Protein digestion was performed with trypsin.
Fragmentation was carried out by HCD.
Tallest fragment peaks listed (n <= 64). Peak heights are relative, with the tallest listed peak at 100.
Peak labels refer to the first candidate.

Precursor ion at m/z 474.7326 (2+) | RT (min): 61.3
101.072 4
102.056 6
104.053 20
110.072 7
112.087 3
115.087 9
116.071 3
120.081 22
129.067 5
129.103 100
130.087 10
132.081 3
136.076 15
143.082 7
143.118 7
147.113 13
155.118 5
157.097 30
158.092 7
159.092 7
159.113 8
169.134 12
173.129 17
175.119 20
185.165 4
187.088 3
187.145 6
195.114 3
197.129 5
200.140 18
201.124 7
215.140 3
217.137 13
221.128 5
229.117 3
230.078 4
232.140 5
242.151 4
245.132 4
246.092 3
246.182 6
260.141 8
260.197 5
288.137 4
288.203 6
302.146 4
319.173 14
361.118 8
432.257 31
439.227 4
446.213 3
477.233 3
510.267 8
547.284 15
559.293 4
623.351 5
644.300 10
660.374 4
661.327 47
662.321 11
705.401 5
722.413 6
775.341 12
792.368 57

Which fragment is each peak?
mz,ion
175.119,y1 +R
232.140,y2 +G
319.173,y3 +S
432.257,y4 +L
547.284,y5 +D
661.327,y6 +N
792.368,y7 +M
157.097,b1 +[Carbamyl]-I
288.137,b2 +M
158.092,y1-17
302.146,y3-17
644.300,y6-17
775.341,y7-17
129.103,a1
260.141,a2
173.129,internal LS-28
201.124,internal LS
229.117,internal DL
230.078,internal ND
246.092,internal MN
361.118,internal MND
104.053,immonium M
112.087,immonium R-17

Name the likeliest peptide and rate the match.
[Carbamyl]-IMNDLSGR
Confidence: 99%

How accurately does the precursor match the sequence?
Using the theoretical m/z of 474.7320, one obtains an error of +1.2 ppm.

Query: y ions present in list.
y1, y2, y3, y4, y5, y6 and y7.

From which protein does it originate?
Receptor expression-enhancing protein 6 (REEP6, Q96HR9), residues 154 to 161.